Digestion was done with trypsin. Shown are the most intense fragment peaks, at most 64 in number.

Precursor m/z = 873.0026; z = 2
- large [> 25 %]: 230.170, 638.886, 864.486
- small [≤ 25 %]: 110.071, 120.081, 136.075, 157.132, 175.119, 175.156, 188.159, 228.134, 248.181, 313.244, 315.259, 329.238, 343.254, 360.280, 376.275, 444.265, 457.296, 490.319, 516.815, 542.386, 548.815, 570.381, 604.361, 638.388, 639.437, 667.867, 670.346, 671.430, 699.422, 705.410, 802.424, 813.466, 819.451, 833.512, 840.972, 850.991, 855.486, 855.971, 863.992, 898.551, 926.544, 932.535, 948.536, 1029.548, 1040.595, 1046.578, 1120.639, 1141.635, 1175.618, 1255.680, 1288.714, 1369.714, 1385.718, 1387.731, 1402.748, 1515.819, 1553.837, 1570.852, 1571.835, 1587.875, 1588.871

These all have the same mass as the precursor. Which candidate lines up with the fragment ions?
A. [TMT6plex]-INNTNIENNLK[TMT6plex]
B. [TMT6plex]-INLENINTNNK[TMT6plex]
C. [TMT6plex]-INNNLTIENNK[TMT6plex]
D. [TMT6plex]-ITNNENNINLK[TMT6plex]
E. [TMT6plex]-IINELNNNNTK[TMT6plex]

Best fit: B

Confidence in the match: 0.99
Peak assignments:
ion	m/z
y1	376.275
y2	490.319
y3	604.361
y4	705.410
y5	819.451
y6	932.535
y7	1046.578
y8	1175.618
y9	1288.714
y10	1402.748
b1	343.254
b2	457.296
b3	570.381
b4	699.422
b5	813.466
b6	926.544
b7	1040.595
b8	1141.635
b9	1255.680
b10	1369.714
y5-NH3	802.424
y7-NH3	1029.548
y10-NH3	1385.718
a1	315.259
a3	542.386
a4	671.430
a6	898.551
precursor-H2O++	863.992
precursor-NH3++	864.486
NL internal	228.134
whole tag	230.170